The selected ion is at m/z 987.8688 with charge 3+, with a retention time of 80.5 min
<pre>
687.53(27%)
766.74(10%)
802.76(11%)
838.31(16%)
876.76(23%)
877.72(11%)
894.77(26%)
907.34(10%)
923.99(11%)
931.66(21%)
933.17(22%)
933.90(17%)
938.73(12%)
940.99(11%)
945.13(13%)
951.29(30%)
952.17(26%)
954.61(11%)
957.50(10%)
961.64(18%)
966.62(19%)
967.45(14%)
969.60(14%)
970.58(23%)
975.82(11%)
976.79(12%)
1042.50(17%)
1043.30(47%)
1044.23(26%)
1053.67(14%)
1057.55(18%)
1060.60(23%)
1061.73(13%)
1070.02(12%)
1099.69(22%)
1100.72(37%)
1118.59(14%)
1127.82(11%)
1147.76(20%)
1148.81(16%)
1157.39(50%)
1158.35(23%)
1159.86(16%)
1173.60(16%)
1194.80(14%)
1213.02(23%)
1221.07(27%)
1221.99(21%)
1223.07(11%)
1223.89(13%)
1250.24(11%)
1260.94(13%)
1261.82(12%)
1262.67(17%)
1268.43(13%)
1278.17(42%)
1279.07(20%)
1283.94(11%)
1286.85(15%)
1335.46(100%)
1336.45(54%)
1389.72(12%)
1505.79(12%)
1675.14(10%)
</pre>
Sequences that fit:
#1 YKDLQDIIAILGIDELSEEDKITVAR as its M+1 isotope	99%
PTMs: none | Bonds covered: 13 of 25 | From protein: ATP synthase subunit beta (atpD, A0A4Q0T3S7) | Location: 384-409 | Residues whose order the peaks leave open: Y1-K2, L4-Q5, I8-I10, G12-D14, S17-E18, K21-R26
Fragment ions: 687.53 y6; 802.76 y7; 838.31 y15++; 894.77 y16++; 931.66 y8; 951.29 y17++ or b17++; 1043.30 y19++; 1060.60 y9 or b9; 1099.69 y20++; 1147.76 y10; 1148.81 y10 M+1; 1157.39 y21++; 1173.60 b10; 1260.94 y11; 1261.82 y11 M+1; 1278.17 y23++; 1286.85 b11; 1335.46 y24++; 1389.72 y12; 1675.14 y15

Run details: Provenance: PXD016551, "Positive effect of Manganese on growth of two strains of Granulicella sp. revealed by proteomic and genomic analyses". The sample under study is from Granulicella sp. Protein digestion was performed with trypsin. Instrument: LTQ Orbitrap Velos (fragmentation by CID). Fragment m/z values are accurate only to about 0.5.